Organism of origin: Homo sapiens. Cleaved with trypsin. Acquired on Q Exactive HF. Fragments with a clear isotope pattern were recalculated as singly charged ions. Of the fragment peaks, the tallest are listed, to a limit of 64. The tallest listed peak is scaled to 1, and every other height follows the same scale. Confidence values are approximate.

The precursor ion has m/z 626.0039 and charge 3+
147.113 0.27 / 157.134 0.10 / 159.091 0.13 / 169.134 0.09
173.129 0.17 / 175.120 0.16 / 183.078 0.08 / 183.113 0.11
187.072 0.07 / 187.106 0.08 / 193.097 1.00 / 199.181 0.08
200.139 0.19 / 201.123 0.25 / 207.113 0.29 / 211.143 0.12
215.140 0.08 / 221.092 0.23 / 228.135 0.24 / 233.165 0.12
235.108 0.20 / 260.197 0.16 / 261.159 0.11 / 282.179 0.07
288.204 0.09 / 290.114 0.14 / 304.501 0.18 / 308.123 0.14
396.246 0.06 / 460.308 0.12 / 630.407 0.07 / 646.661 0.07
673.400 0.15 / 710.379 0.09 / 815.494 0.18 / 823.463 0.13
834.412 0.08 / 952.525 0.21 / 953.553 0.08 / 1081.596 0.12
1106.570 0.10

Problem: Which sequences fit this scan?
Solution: {"GYSFINIEHGQAVSLLK": 0.99}

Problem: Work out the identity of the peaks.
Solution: 193.097: a2, 147.113: y1, 221.092: b2, 815.494: y8, 260.197: y2, 290.114: b3-H2O, 308.123: b3, 1081.596: y10, 460.308: y4, 630.407: y6

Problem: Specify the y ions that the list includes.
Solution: y1, y2, y4, y6, y8 and y10.

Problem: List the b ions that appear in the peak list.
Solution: b2 and b3.

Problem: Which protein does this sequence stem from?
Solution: Erbin (ERBIN, Q96RT1), residues 1380 to 1396.